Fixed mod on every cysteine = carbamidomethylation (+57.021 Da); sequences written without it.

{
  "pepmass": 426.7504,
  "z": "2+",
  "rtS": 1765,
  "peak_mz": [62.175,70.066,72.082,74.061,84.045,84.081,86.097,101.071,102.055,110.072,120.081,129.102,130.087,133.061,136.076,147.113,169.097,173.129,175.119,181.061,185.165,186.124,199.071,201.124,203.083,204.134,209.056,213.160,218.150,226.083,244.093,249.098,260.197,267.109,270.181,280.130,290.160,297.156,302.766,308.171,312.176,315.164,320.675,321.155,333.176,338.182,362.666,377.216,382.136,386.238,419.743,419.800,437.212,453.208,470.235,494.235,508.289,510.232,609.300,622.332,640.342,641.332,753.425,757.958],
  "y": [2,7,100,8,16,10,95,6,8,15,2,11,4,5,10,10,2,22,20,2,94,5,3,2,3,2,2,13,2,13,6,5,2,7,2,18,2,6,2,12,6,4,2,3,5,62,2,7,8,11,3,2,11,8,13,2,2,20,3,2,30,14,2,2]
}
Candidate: VIGLHEGK
ID confidence: almost certain, 99%
Other possibilities: none close
Calculated monoisotopic mass: 851.4865 Da
Error: -0.3 ppm
Intensity explained: 63%
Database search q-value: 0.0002
Protein match: Bent, isoform F (bt, D1YSG0)
Protein's organism: Drosophila melanogaster
Precursor neutral mass: 851.486 Da
Assignments:
y(1)	147.11
y(2)	204.13
y(3)	333.18
y(4)	470.24
y(6)	640.34
y(6)^2+	320.68
y(7)	753.43
y(7)^2+	377.22
b(2)	213.16
b(3)	270.18
y(1)-H2O	129.10
y(1)-NH3	130.09
y(2)-H2O	186.12
y(3)-H2O	315.16
y(4)-NH3	453.21
y(6)-H2O	622.33
a(2)	185.17
internal HE-H2O	249.10
internal HE	267.11
internal GLH	308.17
internal GLHE	437.21
imm. V	72.08
imm. E-H2O	84.05
imm. K-NH3	84.08
imm. L/I	86.10
imm. E	102.06
imm. H	110.07

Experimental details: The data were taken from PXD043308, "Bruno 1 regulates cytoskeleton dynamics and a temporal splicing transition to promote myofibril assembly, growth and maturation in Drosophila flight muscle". Sampled organism(s): Drosophila melanogaster. Sample conditions: material: flight muscle. The protease used was trypsin. Fragmentation: HCD; instrument: Q Exactive HF.